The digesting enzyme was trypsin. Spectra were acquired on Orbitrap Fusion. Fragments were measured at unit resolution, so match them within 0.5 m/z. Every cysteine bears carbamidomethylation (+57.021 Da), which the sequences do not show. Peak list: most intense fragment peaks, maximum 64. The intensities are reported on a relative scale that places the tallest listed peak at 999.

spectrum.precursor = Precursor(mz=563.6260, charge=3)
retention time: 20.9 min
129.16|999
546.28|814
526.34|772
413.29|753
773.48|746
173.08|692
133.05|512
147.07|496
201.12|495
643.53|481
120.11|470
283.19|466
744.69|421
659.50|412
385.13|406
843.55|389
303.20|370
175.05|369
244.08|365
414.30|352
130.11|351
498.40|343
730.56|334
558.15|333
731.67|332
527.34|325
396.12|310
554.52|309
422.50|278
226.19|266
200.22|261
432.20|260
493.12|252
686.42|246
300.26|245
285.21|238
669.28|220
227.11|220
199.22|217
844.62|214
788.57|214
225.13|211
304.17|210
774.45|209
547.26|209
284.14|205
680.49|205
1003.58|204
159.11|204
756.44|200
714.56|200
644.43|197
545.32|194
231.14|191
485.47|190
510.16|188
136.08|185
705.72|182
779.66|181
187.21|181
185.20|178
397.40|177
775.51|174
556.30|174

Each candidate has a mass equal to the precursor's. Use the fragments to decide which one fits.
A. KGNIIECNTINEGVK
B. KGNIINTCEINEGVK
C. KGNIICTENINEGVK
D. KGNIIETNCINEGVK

KGNIICTENINEGVK, labeled C.

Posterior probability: 99%
Fragment assignments: y1 (147.07), y3 (303.20), y4 (432.20), y5 (546.28), y6 (659.50), y7 (773.48), y9 (1003.58), b3 (300.26), b4 (413.29), b5 (526.34), y1-H2O (129.16), y3-H2O (285.21), b3-NH3 (283.19), b6-NH3 (669.28), b6 or y12-H2O^2 (686.42), b5 13C (527.34), y5 13C (547.26), y7 13C (774.45)